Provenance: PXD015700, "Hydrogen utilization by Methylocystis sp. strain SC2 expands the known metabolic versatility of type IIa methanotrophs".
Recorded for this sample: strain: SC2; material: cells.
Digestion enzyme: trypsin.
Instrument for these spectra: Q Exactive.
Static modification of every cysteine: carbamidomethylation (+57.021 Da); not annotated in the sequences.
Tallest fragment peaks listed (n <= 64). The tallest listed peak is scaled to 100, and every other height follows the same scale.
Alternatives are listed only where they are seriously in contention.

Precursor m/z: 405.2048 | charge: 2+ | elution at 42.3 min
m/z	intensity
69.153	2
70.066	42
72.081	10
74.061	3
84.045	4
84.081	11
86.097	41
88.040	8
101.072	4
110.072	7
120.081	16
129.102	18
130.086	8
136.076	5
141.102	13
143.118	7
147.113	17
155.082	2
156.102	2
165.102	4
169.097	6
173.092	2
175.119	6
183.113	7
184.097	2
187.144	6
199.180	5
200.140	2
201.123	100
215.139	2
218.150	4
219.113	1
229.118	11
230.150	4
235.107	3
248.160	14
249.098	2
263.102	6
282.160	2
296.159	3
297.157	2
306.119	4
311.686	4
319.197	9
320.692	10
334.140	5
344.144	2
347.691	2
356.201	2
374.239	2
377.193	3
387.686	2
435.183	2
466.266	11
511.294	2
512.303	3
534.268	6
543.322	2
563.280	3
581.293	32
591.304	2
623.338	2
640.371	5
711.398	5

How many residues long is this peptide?
Length: 7 residues.

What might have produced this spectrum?
1. DLDFATK [secure, 99%]

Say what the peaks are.
74.061 Imm-T, 84.081 Imm-K-NH3, 86.097 Imm-L/I, 88.040 a1, 120.081 Imm-F, 129.102 y1-H2O, 130.086 y1-NH3, 147.113 y1, 155.082 AT-H2O internal, 173.092 AT internal, 201.123 a2, 219.113 FA internal, 229.118 b2, 230.150 y2-H2O, 235.107 DF-CO internal, 248.160 y2, 263.102 DF internal, 319.197 y3, 334.140 DFA internal, 344.144 b3, 347.691 y6²⁺, 466.266 y4, 563.280 y5-H2O, 581.293 y5

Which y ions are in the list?
y1, y2, y3, y4, y5 and y6.

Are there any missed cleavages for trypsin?
Count: 0.

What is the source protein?
Leucine--tRNA ligase (leuS, A0A9W6LT46, Methylocystis echinoides), residues 350 to 356 (other genes whose proteins hold it: 1).